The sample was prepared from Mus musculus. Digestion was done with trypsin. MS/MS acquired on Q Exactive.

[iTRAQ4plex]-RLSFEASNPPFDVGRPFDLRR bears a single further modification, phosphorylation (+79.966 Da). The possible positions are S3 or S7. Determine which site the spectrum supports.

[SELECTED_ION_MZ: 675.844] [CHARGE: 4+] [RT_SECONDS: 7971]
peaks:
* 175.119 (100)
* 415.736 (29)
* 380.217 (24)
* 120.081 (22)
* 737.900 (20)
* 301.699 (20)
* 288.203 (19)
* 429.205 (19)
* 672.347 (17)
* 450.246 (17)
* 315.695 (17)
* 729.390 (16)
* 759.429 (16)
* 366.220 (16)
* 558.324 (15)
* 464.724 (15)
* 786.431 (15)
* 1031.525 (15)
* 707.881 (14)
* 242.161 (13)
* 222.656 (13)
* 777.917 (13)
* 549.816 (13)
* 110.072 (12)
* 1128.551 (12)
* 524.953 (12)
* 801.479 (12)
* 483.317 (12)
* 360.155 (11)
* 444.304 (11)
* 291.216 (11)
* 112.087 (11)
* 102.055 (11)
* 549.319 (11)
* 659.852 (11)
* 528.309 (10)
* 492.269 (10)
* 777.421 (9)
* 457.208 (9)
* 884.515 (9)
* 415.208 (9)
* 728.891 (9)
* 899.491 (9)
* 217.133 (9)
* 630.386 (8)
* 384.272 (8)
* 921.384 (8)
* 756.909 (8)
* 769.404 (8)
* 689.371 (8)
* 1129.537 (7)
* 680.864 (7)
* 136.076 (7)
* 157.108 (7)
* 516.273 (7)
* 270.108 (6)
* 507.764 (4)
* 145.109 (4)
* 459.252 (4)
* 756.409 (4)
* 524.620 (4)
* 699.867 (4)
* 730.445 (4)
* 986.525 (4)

The modified residue is S3: [iTRAQ4plex]-RLS[Phospho]FEASNPPFDVGRPFDLRR. Take b5++ at 429.205 and b6++ at 464.724: this evidence fits S3 and not S7.

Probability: 99%
Marked peaks: imm(E) 102.055, imm(R-NH3) 112.087, imm(F) 120.081, tag ion 145.109, y1-H2O 157.108, y1 175.119, y3++ 222.656, b3-H3PO4++ 242.161, b4-H3PO4++ 315.695, internal-PFD 360.155, b5-H3PO4++ 380.217, b6-H3PO4++ 415.736, b5++ 429.205, y3 444.304, internal-PPFD 457.208, b7-H3PO4++ 459.252, b6++ 464.724, b3-H3PO4 483.317, y12+++ 492.269, b8-H3PO4++ 516.273, y13+++ 524.620, y9-H2O++ 549.319, y9-NH3++ 549.816, y9++ 558.324, b4-H3PO4 630.386, internal-PFDVGR 672.347, y11-NH3++ 680.864, y11++ 689.371, y12-H2O++ 728.891, y12-NH3++ 729.390, y12++ 737.900, b5-H3PO4 759.429, y13-H2O++ 777.421, y13-NH3++ 777.917, y13++ 786.431